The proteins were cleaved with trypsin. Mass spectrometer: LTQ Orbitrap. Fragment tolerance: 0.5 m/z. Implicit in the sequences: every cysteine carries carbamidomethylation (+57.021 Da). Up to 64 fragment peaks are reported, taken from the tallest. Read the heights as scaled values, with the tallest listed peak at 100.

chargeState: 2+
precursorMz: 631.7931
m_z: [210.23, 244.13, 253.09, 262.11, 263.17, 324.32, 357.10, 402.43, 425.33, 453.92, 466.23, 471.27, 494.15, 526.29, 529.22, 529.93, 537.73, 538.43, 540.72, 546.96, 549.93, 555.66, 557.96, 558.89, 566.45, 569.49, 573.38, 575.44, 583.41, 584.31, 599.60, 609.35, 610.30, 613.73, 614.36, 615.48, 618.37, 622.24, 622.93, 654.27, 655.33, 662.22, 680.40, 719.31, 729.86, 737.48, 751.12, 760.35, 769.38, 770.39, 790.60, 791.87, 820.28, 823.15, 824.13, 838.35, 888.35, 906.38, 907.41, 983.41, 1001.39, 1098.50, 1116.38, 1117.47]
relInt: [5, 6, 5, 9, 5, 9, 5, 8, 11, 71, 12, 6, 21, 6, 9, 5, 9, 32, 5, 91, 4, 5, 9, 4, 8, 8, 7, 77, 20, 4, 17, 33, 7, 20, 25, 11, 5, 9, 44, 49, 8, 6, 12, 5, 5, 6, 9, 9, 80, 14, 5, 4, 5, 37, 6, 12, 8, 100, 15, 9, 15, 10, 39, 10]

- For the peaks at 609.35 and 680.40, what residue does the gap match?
  Subtraction gives 71.05, which matches the residue mass of alanine (A) (71.04).

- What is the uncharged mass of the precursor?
  Using (m/z − 1.00728) × 2, the mass is 1261.572 Da.

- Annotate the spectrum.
  906.38: y8+
546.96: y9++
769.38: y7+
575.44: y10++
453.92: y8++
654.27: y6+
622.93: p-H2O++
1116.38: b10+
609.35: b5+
494.15: b4+
583.41: y5+
907.41: y8+ isotope
1001.39: b9+
770.39: y7+ isotope
680.40: b6+
466.23: a4+
838.35: b8+
425.33: y3+
1117.47: b10+ isotope
1098.50: b10-H2O+
262.11: y2+
983.41: b9-H2O+
537.73: y9-H2O++
655.33: y6+ isotope
888.35: y8-H2O+
610.30: b5+ isotope
244.13: y2-H2O+
737.48: b7+
662.22: b6-H2O+
526.29: y4+
719.31: b7-H2O+
357.10: b3+
820.28: b8-H2O+
584.31: y5+ isotope

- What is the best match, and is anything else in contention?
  {"LGWHDAGTYDK": "99%"}

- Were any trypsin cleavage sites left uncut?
  Zero.

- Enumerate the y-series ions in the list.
  y2, y3, y4, y5, y6, y7, y8, y9 and y10.